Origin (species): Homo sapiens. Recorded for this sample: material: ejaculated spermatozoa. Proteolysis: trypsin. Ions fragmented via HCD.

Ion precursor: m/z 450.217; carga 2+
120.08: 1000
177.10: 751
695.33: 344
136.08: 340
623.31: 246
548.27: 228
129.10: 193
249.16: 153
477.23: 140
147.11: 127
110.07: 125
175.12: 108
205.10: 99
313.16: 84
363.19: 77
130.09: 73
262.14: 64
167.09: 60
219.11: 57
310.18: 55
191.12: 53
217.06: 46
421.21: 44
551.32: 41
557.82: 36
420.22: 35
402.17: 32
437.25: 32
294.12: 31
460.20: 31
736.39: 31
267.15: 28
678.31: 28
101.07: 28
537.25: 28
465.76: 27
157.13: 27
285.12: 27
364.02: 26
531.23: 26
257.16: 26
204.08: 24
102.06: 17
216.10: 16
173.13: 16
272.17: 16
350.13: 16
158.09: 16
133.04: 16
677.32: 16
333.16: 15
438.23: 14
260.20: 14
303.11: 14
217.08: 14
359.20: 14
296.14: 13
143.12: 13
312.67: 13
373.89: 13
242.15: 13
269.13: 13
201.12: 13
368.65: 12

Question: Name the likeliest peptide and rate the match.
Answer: GFFANTDK
ID confidence: 99%
Other contenders: none found

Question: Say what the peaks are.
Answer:
120.08,immonium F
129.10,y1-H2O
130.09,y1-NH3
147.11,y1
177.10,a2
191.12,internal FA-CO
205.10,b2
216.10,internal NT
217.08,internal TD
219.11,internal FA
262.14,y2
333.16,internal FAN
363.19,y3
460.20,y4-NH3
477.23,y4
548.27,y5
677.32,y6-H2O
678.31,y6-NH3
695.33,y6

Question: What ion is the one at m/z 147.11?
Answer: m/z 147.11: y1, the last residue (K), charge 1+.

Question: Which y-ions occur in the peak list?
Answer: y1, y2, y3, y4, y5 and y6.